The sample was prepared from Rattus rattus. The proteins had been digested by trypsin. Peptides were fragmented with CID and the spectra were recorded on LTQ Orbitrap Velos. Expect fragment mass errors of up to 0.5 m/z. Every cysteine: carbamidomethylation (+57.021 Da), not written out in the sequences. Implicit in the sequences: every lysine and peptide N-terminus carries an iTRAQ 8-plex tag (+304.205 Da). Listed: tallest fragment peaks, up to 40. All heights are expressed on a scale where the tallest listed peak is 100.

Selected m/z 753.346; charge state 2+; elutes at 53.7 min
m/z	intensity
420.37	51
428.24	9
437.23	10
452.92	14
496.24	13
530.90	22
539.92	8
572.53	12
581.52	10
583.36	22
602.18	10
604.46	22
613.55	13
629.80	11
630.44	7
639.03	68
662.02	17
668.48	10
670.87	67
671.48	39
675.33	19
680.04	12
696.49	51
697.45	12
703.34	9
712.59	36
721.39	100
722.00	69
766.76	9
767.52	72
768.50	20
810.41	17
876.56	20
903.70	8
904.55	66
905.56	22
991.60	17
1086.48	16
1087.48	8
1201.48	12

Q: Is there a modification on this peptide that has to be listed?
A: Yes, the peptide has oxidation on M8.

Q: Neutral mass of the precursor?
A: Subtract 1.00728 from the m/z and multiply the result by 2: 1504.677 Da.

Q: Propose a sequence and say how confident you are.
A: DYLAHSSM[+15.9949]DF (99%)

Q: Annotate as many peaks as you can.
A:
b_4 767.52
b_9++ 670.87
b_5 904.55
b_3 696.49
b_1 420.37
b_5 isotope 905.56
b_2 583.36
b_4 isotope 768.50
a_5 876.56
y_7 810.41
b_6 991.60
y_9 1086.48
b_5++ 452.92
b_8++ 613.55
b_3 isotope 697.45
a_3 668.48
y_5 602.18
y_3 428.24
b_7++ 539.92
y_9 isotope 1087.48

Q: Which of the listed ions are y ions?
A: y3, y5, y7 and y9.